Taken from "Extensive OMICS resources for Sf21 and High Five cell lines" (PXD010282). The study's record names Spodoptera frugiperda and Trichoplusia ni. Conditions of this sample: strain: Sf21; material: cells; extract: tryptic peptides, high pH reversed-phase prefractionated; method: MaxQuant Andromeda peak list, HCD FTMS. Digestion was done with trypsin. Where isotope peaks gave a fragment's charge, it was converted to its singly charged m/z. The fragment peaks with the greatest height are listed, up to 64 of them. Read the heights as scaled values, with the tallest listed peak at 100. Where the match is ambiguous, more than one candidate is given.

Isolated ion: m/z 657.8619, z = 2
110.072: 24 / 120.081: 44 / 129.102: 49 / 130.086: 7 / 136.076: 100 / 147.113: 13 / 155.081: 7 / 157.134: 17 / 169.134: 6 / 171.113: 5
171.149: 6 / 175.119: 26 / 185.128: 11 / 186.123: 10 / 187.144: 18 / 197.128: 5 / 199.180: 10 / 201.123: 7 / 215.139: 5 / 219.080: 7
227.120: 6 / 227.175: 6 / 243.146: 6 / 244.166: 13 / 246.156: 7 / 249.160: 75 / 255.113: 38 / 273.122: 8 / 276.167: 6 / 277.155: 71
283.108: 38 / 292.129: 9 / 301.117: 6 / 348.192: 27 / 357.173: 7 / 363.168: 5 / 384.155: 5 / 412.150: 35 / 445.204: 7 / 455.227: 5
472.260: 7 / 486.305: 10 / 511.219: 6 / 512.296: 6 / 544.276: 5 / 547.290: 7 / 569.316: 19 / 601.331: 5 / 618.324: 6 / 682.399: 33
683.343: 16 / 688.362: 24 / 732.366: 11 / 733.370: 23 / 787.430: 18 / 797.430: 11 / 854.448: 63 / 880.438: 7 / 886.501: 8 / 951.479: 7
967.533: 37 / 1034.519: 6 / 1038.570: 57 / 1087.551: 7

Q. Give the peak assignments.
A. 110.072 -> Imm-H | 136.076 -> Imm-Y | 157.134 -> internal-LA-CO | 171.113 -> internal-LG | 175.119 -> y1 | 185.128 -> internal-LA | 201.123 -> internal-VT | 249.160 -> a2 | 276.167 -> y2 | 277.155 -> b2 | 348.192 -> b3 | 512.296 -> y4 | 569.316 -> y5 | 682.399 -> y6 | 797.430 -> y7 | 854.448 -> y8 | 967.533 -> y9 | 1038.570 -> y10

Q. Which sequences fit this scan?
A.
1) YLALGDLGHVTR, almost certain

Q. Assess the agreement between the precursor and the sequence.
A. A theoretical m/z of 657.8619 puts the error at 0.0 ppm.

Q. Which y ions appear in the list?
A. y1, y2, y4, y5, y6, y7, y8, y9 and y10.

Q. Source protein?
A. RNA helicase aquarius (LOC118275815, A0A9R0EUE9, Spodoptera frugiperda), residues 1146 to 1157; it is shared, with other genes numbering 2.

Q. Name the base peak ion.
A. You are looking at Imm-Y at m/z 136.076, which corresponds to the immonium ion of tyrosine.